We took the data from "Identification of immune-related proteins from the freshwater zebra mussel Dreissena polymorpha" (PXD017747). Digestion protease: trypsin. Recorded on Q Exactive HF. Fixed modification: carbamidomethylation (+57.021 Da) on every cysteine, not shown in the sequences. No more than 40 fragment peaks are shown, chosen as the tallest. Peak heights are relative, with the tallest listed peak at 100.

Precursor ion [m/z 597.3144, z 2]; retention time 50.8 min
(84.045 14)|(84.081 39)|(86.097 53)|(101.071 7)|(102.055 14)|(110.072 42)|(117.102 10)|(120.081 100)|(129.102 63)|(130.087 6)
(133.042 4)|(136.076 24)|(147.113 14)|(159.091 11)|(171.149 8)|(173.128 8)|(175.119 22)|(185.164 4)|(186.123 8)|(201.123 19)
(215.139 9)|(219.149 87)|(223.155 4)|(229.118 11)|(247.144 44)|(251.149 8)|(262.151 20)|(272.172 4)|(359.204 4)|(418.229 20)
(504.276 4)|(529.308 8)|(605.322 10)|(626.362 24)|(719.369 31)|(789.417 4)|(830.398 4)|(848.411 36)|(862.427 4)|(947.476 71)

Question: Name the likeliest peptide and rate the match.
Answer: FVVENTLESR
Assignment confidence: 99%

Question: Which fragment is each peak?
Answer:
- 175.12: y1
- 262.15: y2
- 504.28: y4
- 605.32: y5
- 719.37: y6
- 848.41: y7
- 947.48: y8
- 247.14: b2
- 830.40: y7-H2O
- 219.15: a2
- 201.12: internal VE-CO
- 215.14: internal TL
- 229.12: internal VE
- 84.05: E-H2O immonium
- 86.10: L/I immonium
- 102.06: E immonium
- 120.08: F immonium

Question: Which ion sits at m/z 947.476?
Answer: The identity of the m/z 947.476 peak is y8: the last 8 residues (VENTLESR), charge 1+.